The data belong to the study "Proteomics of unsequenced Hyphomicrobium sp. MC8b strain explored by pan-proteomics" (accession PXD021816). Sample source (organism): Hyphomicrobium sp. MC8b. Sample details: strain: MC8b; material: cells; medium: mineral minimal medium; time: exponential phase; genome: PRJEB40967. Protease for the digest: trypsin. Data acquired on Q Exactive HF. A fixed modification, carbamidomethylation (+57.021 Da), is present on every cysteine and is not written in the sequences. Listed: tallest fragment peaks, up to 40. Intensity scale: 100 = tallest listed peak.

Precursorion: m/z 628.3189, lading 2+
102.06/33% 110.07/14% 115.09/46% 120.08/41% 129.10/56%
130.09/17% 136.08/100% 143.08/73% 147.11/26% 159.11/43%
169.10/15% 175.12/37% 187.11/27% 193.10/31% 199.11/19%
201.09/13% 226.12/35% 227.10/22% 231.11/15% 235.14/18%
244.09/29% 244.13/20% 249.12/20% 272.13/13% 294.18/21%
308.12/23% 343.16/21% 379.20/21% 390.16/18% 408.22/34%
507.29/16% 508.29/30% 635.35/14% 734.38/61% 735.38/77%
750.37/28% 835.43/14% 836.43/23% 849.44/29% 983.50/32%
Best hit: VSGYVDQVNFK (prob. 99%)
Modifications: none | Formula: C57H86N14O18 | Precursor error: -1.0 ppm | Intensity explained: 46% | Bond coverage: 9 of 10 | Order not fixed by the main ion series: V1-S2
Identified fragments: {"imm(F)": 120.08, "y1-H2O": 129.10, "y1-NH3": 130.09, "imm(Y)": 136.08, "y1": 147.11, "a2": 159.11, "b2-H2O": 169.10, "b2": 187.11, "b3-H2O": 226.12, "b3": 244.13, "y2": 294.18, "internal-SGY": 308.12, "internal-VDQ": 343.16, "y3": 408.22, "y4": 507.29, "y5": 635.35, "y6": 750.37, "y7": 849.44}